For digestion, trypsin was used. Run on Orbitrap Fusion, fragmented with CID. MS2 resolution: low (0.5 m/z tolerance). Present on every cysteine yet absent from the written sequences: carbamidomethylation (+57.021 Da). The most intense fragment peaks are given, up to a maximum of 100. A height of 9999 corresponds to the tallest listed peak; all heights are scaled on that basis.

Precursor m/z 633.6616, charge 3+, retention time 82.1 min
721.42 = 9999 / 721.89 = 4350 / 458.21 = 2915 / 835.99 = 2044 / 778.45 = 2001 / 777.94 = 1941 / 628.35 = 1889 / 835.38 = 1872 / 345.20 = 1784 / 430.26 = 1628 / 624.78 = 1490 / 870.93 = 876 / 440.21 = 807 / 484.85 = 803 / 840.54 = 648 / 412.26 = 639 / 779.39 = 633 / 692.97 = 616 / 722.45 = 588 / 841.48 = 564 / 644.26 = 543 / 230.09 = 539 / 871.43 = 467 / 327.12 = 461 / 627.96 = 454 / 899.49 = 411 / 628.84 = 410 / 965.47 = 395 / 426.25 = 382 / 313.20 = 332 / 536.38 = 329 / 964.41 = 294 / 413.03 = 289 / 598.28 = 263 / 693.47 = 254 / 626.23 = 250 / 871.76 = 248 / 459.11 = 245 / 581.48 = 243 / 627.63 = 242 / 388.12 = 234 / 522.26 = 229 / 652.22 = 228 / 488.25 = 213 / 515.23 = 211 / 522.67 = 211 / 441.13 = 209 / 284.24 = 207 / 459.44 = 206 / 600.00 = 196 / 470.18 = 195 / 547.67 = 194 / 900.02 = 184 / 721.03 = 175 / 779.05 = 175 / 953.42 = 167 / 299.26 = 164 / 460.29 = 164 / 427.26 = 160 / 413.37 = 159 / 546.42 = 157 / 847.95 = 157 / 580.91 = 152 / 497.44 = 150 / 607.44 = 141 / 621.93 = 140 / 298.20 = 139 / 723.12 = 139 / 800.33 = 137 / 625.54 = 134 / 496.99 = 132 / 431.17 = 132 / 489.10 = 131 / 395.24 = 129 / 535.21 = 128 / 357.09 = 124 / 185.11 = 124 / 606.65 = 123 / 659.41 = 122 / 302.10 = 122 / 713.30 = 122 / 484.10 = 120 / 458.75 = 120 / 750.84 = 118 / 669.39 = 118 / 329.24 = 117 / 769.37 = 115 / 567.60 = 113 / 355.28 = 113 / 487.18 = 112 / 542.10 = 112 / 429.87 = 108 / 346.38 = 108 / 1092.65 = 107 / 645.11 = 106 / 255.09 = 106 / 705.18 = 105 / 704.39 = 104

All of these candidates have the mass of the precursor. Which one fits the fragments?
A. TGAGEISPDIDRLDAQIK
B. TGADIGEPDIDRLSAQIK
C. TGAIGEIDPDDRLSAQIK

Candidate B. The number of matched b and y ions is 10 for A, 18 for B and 12 for C.

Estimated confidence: 0.99
Identified fragments: b4-H2O 327.12, b4 345.20, y3 388.12, a5 430.26, b5-H2O 440.21, b5-H2O 13C 441.13, b5 458.21, b6 515.23, y9(2+) 522.26, b7-H2O 626.23, y11(2+) 628.35, b7 644.26, b7 13C 645.11, y12(2+) 692.97, y13(2+) 721.42, y14(2+) 777.94, y15(2+) 835.38, y16(2+) 870.93, y17(2+) 899.49